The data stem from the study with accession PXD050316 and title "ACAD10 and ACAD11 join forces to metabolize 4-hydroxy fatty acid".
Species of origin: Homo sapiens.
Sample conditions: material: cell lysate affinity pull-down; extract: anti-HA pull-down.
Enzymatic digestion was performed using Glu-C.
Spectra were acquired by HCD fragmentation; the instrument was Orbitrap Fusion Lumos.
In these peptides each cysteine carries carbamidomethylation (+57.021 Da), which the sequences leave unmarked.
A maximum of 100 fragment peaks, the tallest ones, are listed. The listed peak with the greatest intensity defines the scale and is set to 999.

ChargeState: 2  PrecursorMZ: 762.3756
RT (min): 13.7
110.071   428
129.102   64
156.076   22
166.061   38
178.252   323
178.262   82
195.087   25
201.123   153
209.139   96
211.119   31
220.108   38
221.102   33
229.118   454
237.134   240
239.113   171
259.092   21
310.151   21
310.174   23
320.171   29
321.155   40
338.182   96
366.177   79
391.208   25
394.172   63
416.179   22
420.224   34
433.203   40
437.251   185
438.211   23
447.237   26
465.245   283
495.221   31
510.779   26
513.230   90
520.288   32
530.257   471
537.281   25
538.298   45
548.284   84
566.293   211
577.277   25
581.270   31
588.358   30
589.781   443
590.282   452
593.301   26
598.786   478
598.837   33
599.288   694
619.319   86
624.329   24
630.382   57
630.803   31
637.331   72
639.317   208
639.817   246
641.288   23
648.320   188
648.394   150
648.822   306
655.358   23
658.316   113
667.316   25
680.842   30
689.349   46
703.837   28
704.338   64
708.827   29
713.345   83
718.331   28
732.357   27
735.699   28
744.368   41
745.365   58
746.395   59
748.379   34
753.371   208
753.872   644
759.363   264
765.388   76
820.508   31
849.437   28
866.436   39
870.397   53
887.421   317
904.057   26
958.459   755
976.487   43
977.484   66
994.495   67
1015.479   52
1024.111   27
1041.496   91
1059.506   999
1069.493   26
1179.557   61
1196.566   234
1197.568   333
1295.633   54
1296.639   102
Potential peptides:
  VEVHTAQTQPREE [almost certain, 99%]
Modifications: none | Calculated mass: 1522.7376 Da | Precursor error: -0.6 ppm | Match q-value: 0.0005 | Measured neutral mass: 1522.737 Da
Fragment matches: immonium H 110.07, a2 201.12, internal VH-CO 209.14, internal HT-CO 211.12, internal HT-H2O 221.10, b2 229.12, internal VH 237.13, internal HT 239.11, y2-H2O 259.09, internal HTA 310.15, b3-H2O 310.17, internal VHT-H2O 320.17, internal VHT 338.18, internal EVH 366.18, y3-NH3 416.18, y3 433.20, a4 437.25, internal HTAQ 438.21, b4-H2O 447.24, b4 465.25, y4-NH3 513.23, y4 530.26, a5 538.30, b5-H2O 548.28, b5 566.29, y10-H2O++ 589.78, y10-H2O++ iso1 590.28, y10++ 598.79, y10++ iso1 599.29, b6-H2O 619.32, b11++ 624.33, b6 637.33, y11-H2O++ 639.32, y11-H2O++ iso1 639.82, y5-NH3 641.29, y11++ 648.32, y5 658.32, y12-H2O++ 703.84, parent-H2O++ 753.37, y6 759.36, b7 765.39, b8 866.44, y7-NH3 870.40, y7 887.42, y8 958.46, b9-H2O 976.49, b9 994.50, y9-H2O 1041.50, y9 1059.51, y10 1196.57, y10 iso1 1197.57, y11 1295.63